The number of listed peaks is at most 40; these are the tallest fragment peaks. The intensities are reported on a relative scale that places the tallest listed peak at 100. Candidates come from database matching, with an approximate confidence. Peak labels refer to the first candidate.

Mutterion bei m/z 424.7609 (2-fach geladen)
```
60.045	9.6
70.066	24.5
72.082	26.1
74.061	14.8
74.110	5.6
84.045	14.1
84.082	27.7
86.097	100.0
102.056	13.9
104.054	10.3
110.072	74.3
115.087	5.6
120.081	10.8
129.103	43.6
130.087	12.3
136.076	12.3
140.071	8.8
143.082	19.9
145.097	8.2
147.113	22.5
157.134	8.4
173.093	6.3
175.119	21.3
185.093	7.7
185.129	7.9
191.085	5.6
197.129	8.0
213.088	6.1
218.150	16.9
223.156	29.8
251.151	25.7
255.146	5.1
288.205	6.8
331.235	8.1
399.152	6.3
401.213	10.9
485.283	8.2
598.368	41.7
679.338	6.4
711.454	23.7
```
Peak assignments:
  70.066 Imm-P
  72.082 Imm-V
  86.097 Imm-L/I
  110.072 Imm-H
  175.119 y1
  223.156 a2
  251.151 b2
  255.146 y2-NH3
  485.283 y4
  598.368 y5
  711.454 y6
Match: HLLVNPR (0.85); else anything else (0.15)
Modified residues: none
Elemental formula: C38H65N13O9
Theoretical neutral mass: 847.5028 Da
Mass error: +5.2 ppm
Explained intensity: 52%
Bond coverage: 4 of 6
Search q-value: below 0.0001
Organism: Mus musculus

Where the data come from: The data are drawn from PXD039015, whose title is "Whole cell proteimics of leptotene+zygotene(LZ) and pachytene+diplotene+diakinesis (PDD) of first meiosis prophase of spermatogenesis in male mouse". Taxon: Mus musculus. Digest: trypsin. MS/MS on Q Exactive Plus, fragmentation by HCD.